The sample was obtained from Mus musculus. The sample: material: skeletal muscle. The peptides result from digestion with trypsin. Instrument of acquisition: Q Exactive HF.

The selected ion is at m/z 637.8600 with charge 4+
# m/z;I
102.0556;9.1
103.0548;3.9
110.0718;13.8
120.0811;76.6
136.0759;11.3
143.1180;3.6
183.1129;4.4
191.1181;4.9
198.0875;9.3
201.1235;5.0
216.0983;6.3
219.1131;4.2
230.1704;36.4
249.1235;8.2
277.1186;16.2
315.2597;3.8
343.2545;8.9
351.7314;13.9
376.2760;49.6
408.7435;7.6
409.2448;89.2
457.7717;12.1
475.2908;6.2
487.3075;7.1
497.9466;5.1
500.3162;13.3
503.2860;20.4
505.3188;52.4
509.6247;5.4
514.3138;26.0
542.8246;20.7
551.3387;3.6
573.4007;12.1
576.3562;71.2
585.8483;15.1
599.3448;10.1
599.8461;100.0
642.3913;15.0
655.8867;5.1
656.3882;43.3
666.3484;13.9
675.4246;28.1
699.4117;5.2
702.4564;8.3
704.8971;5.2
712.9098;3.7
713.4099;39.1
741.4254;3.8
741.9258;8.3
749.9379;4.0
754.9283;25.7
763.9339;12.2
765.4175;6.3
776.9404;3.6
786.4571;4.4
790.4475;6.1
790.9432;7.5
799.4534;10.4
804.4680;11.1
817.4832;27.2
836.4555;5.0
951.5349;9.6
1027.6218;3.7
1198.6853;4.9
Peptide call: [TMT6plex]-K[TMT6plex]DDPIGNLNTAFEVAEK[TMT6plex] - 90%
Modifications: a TMT 6/10/11-plex tag on the N-terminus, a TMT 6/10/11-plex tag on K1 and a TMT 6/10/11-plex tag on K17
Elemental formula: C105[13C]12H189N24[15N]3O35
Error: -1.7 ppm
Explained intensity: 79%
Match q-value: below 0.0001
Measured neutral mass: 2547.411 Da
Residues the ladder does not order: K1-D2
Fragment ions: 102.0556: immonium E, 120.0811: immonium F, 191.1181: int AF-28, 198.0875: int NT-18, 216.0983: int NT, 219.1131: int AF, 230.1704: whole tag, 249.1235: int FE-28, 277.1186: int FE, 351.7314: b2^2+, 376.2760: y1, 409.2448: b3^2+, 457.7717: b4^2+, 487.3075: y2-18, 505.3188: y2, 514.3138: b5^2+, 542.8246: b6^2+, 576.3562: y3, 599.8461: b7^2+, 656.3882: b8^2+, 675.4246: y4, 702.4564: b2, 704.8971: b9-17^2+, 713.4099: b9^2+, 754.9283: b10-18^2+, 763.9339: b10^2+, 786.4571: y5-18, 790.4475: b11-18^2+, 790.9432: b11-17^2+, 799.4534: b11^2+, 804.4680: y5, 817.4832: b3, 951.5349: y6, 1027.6218: b5, 1198.6853: b7